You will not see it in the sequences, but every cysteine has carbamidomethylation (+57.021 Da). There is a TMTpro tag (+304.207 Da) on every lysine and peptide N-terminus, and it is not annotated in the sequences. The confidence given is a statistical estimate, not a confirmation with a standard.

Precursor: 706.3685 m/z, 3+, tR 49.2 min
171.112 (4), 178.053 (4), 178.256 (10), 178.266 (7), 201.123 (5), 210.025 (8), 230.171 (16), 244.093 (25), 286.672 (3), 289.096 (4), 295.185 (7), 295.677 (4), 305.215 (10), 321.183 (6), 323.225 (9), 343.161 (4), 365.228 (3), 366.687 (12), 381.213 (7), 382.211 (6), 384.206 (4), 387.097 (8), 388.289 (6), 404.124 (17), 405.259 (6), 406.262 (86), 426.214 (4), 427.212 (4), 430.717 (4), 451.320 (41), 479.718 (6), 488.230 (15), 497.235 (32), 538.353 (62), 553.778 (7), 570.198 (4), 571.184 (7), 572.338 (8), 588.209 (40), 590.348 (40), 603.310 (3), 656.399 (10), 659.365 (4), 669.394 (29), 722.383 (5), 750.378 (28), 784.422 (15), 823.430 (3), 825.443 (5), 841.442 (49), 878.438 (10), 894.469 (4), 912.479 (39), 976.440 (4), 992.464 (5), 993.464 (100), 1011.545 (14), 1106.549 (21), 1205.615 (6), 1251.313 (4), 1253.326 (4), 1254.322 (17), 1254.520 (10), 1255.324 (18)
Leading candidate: TPSCQDIVAGDMSK (99%)
Modifications: only the fixed ones
Formula: C76[13C]14H151N19[15N]4O30S2
Calculated monoisotopic mass: 2116.0790 Da
From protein: Lymphocyte-specific protein 1 (Lsp1, P19973)
Residues: 271-284
Organism: Mus musculus
Neutral mass: 2116.084 Da
Stretches of unproven order: P2-S3
Peak identities:
  171.112 int(VA)
  244.093 int(QD)
  289.096 int(CQ)
  305.215 tag ion
  343.161 int(VAGD)
  404.124 int(CQD)
  406.262 b1
  451.320 y1
  538.353 y2
  572.338 b3-H2O
  588.209 int(PSCQD)
  590.348 b3
  669.394 y3
  722.383 a4
  750.378 b4
  784.422 y4
  823.430 y5-H2O
  841.442 y5
  878.438 b5
  894.469 y6-H2O
  912.479 y6
  976.440 b6-NH3
  993.464 b6
  1011.545 y7
  1106.549 b7
  1205.615 b8

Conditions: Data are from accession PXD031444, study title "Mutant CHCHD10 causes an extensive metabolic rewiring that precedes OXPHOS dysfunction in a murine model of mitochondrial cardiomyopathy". The origin of the sample is Mus musculus. Sample details: material: heart. Digestion of the proteins employed trypsin. Spectra from Orbitrap Fusion Lumos, fragmentation method HCD.